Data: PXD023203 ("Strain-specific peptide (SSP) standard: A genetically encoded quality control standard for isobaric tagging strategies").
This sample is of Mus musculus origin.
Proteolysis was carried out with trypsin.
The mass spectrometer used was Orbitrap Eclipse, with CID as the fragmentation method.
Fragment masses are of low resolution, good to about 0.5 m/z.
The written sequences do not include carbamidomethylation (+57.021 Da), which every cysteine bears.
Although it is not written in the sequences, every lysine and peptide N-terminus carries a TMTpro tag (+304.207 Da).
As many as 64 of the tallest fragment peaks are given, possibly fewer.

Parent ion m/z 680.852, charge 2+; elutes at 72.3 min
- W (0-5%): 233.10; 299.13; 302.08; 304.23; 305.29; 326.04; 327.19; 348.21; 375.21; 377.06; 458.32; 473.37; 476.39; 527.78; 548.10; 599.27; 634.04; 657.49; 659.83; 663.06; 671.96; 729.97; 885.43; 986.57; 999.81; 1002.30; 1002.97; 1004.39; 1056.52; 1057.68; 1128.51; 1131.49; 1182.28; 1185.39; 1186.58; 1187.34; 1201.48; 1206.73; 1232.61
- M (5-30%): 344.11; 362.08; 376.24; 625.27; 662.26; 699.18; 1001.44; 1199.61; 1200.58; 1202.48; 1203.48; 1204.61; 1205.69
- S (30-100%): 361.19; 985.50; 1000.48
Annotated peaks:
361.19  y2+ +WR
662.26  y4+ +WD
985.50  y7+ +PPE
376.24  b1+ +A
885.43  b5+
1000.48  b6+ +D
1186.58  b7+ +W
344.11  y2-NH3+
348.21  a1+
671.96  p-H2O++
362.08  y2+ 13C
377.06  b1+ 13C
986.57  y7+ 13C
1001.44  b6+ 13C
Leading candidate: APPEWDWR [firm]
Calculated monoisotopic mass: 1359.6896 Da
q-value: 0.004
Protein match: Cathepsin F (Ctsf, Q9R013)
Measured neutral mass: 1359.689 Da